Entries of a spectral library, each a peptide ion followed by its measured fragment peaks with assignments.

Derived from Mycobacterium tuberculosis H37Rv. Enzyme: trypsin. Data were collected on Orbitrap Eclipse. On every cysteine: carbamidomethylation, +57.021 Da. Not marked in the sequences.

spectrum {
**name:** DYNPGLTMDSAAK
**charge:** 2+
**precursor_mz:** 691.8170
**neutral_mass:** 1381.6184
m/z	Relative intensity	annotation
129.10	0.058	y1-H2O
130.09	0.033	y1-NH3
133.06	0.112
133.09	0.039
136.08	0.124	imm. Y
147.11	0.066	y1
155.08	0.087	int. PG
157.13	0.266
175.12	0.091
181.65	0.039
185.13	0.152
186.09	0.044
200.14	0.042	y2-H2O
204.13	0.033
212.10	0.052	int. NP
218.15	0.060	y2
228.13	0.039
232.11	0.037
233.09	0.049
251.10	1.000	a2
261.09	0.032	b2-H2O
268.17	0.060	int. PGL
278.11	0.062	int. YN
279.10	0.205	b2
299.17	0.071
325.19	0.056
330.19	0.103
351.20	0.049
370.21	0.045
376.22	0.122	y4
393.14	0.075	b3
446.26	0.048
486.74	0.035
487.25	0.086
491.25	0.101	y5
495.75	0.250	y10²⁺
530.19	0.052	b5-NH3
535.75	0.072
552.78	0.030	y11²⁺
569.27	0.037
586.30	0.368
597.27	0.031
615.28	0.099	int. PGLTMD
622.29	0.181	y6
715.34	0.124
723.34	0.388	y7
755.34	0.045
773.35	0.040
786.38	0.198
836.42	0.127	y8
844.39	0.043
883.39	0.051
893.44	0.291	y9
900.42	0.325
923.42	0.036
972.49	0.074	y10-H2O
990.50	0.878	y10
1013.50	0.118
1068.50	0.032
1104.53	0.074	y11
1127.54	0.092
1197.52	0.030
1198.57	0.097
1199.60	0.045
}
Reliability: very high

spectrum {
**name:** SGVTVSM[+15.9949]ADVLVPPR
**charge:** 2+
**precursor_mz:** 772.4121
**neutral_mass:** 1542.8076
m/z	Relative intensity	annotation
129.10	0.086
136.08	0.053
147.11	0.050
171.11	0.082
173.13	0.113
175.09	0.062
175.12	0.390	y1
181.10	0.069
181.66	0.049
183.11	0.090
187.09	0.080
199.11	0.134
201.12	0.099
215.14	0.049
218.15	0.072
226.12	0.046	b3-H2O
227.18	0.068
232.11	0.092
240.13	0.063
242.09	0.105
244.13	0.079	b3
260.10	0.455
272.17	0.066	y2
298.18	0.051
309.16	0.049
312.16	0.075
313.13	0.074
318.13	0.059
327.17	0.343	b4-H2O
330.19	0.346
331.14	0.314
340.26	0.067
345.18	0.138	b4
351.21	0.064	y3-H2O
352.20	0.141	y3-NH3
369.23	1.000	y3
381.22	0.049
418.27	0.121
421.14	0.061	int. SM[+15.9949]AD
426.24	0.094	b5-H2O
457.25	0.051
468.29	0.108	y4
574.36	0.099
581.38	0.095	y5
608.33	0.048
642.31	0.056
680.45	0.210	y6
733.38	0.189
786.44	0.059
795.48	0.108	y7
803.43	0.084
866.51	0.173	y8
904.48	0.175
949.55	0.109	y9-CH4SO
1000.55	0.060
1017.56	0.076
1036.58	0.521	y10-CH4SO
1100.58	0.157	y10
1118.61	0.089
1135.65	0.134	y11-CH4SO
1199.65	0.049	y11
1215.66	0.216
1236.69	0.069	y12-CH4SO
1272.67	0.047	b13
}
Reliability: very high

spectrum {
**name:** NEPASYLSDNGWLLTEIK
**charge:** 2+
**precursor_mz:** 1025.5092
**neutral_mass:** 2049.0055
m/z	Relative intensity	annotation
119.05	0.025
120.08	0.044
129.10	0.054	y1-H2O
130.09	0.037	y1-NH3
136.08	0.055	imm. Y
141.10	0.076
146.08	0.022
147.11	0.048	y1
169.10	0.110
170.27	0.022
172.17	0.025
173.69	0.026
175.12	0.059
178.07	0.028
181.06	0.033
181.66	0.129
198.96	0.024
199.07	0.053
199.97	0.030
211.14	0.032
216.10	0.096	a2
220.00	0.024
223.11	0.033
226.08	0.045	b2-H2O
238.12	0.096	int. PAS-H2O
240.14	0.031
244.09	0.094	b2
256.13	0.194	int. PAS
260.20	0.086	y2
286.17	0.056
330.15	0.038
330.19	1.000
341.15	0.043	b3
344.18	0.028	int. LTE
371.23	0.050	y3-H2O
391.20	0.077
401.18	0.078
419.19	0.096	int. PASY
457.26	0.248
490.29	0.158	y4
504.28	0.059
512.22	0.030
517.27	0.046
535.28	0.063
603.38	0.135	y5
674.29	0.035
679.32	0.039
716.46	0.102	y6
768.35	0.039
775.36	0.036	b7
852.42	0.036
902.54	0.037	y7
904.46	0.032
946.26	0.031
959.55	0.045	y8
1073.60	0.102	y9
1107.51	0.047
1188.62	0.095	y10
1204.56	0.036
1258.65	0.043	y11-NH3
1275.66	0.295	y11
1388.75	0.115	y12
1389.72	0.057
1638.83	0.043	y14
}
Reliability: very high

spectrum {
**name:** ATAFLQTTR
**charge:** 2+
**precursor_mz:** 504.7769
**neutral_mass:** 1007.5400
m/z	Relative intensity	annotation
114.05	0.091
116.07	0.052
117.09	0.044
120.08	0.150	imm. F
127.07	0.064
127.09	0.041
133.09	0.044
140.07	0.083
141.07	0.062
145.10	0.105	a2
155.08	0.124	b2-H2O
158.08	0.134
158.09	0.049	y1-NH3
170.12	0.743
173.09	0.046	b2
175.12	0.082	y1
176.02	0.074
181.67	0.144
183.08	0.123
191.12	0.063
195.12	0.156
198.12	0.552
201.09	0.055
202.11	0.063
219.11	0.062
226.12	0.117	b3-H2O
242.15	0.088
244.13	0.043	b3
273.09	0.106
281.05	0.053
286.17	0.134
290.16	1.000
292.18	0.142
293.16	0.043
301.06	0.040
330.19	0.744
346.19	0.044
347.22	0.097
389.23	0.043
392.24	0.082
400.99	0.102
405.23	0.055
418.26	0.122
419.00	0.053
444.24	0.101
445.25	0.051
462.28	0.056
469.22	0.040
469.29	0.085
470.26	0.083
477.25	0.069
486.25	0.188
487.29	0.323
488.08	0.054
488.25	0.092	y4-NH3
489.28	0.051
618.36	0.222	y5
636.35	0.075
751.39	0.050
752.38	0.043
765.43	0.194	y6
789.41	0.072
822.42	0.094
836.47	0.242	y7
}
Reliability: very high

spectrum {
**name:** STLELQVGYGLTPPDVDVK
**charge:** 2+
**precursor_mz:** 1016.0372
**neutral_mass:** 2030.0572
m/z	Relative intensity	annotation
120.08	0.053
129.10	0.088	y1-H2O
136.08	0.059	imm. Y
143.08	0.052
143.12	0.054
147.11	0.081	y1
158.09	0.055
168.07	0.071
169.10	0.049
171.11	0.100
175.12	0.169
181.66	0.101
183.11	0.054
187.14	0.069
197.13	0.099
211.73	0.050
213.09	0.061
215.14	0.131
232.14	0.196
242.15	0.145
243.13	0.124
244.17	0.068
246.18	0.076	y2
252.88	0.048
284.16	0.191	b3-H2O
285.16	0.069	int. QVG
310.14	0.089	int. PPD
313.19	0.056
330.19	0.494
345.15	0.056
347.17	0.107
353.18	0.082
356.23	0.054
361.21	0.055	y3
363.21	0.046
371.20	0.067
395.19	0.055
401.66	0.052
403.21	0.055
409.21	0.081
413.21	0.089	b4-H2O
427.18	0.069	int. PDVD
431.21	0.188	b4
447.63	0.053
457.25	0.060
460.28	0.087	y4
524.24	0.472	int. PPDVD
559.32	0.059
595.32	0.134
623.31	0.157	int. PPDVDV
641.31	0.069
672.36	0.128	b6
715.41	0.070
751.40	0.128	y7-H2O
769.41	1.000	y7
859.47	0.160
870.46	0.128	y8
987.53	0.077
998.49	0.099
1118.55	0.068
1175.59	0.113
1203.61	0.093	y11
1260.64	0.101	y12
1922.66	0.068
}
Reliability: very high

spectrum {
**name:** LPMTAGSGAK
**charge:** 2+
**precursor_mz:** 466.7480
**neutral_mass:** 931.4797
m/z	Relative intensity	annotation
116.07	0.127
120.08	0.139
129.10	0.220	y1-H2O
136.08	0.337
141.10	0.122
143.12	0.159
147.11	0.105	y1
153.10	0.217
155.08	0.245
157.13	0.218
158.09	0.138
173.09	0.184
173.13	0.501
175.12	0.712
181.06	0.117
181.67	0.098
183.08	0.139
183.15	0.132	a2
199.07	0.122
199.18	0.111
201.11	0.287
201.12	0.109	y2-NH3
227.07	0.097
229.10	0.115
245.08	0.108
247.11	0.125
263.11	0.121
288.20	0.093
292.18	0.116
303.18	0.143
321.12	0.094
330.19	1.000
345.18	0.133	y4-NH3
359.24	0.385
375.20	0.250
401.20	0.096	y9-H2O²⁺
405.21	0.115
410.21	0.245	y9²⁺
416.26	0.107
419.23	0.184	y5
421.32	0.094
432.26	0.201
450.16	0.102
458.31	0.246
488.28	0.208
490.26	0.219	y6
501.32	0.098
529.35	0.371
591.31	0.624	y7
592.30	0.286
601.37	0.154
604.31	0.110
644.37	0.200
647.34	0.145
688.40	0.114
689.35	0.146
689.38	0.142
722.35	0.526	y8
731.41	0.292
733.40	0.260
745.41	0.100
762.37	0.253
819.41	0.128	y9
833.40	0.144
}
Reliability: very high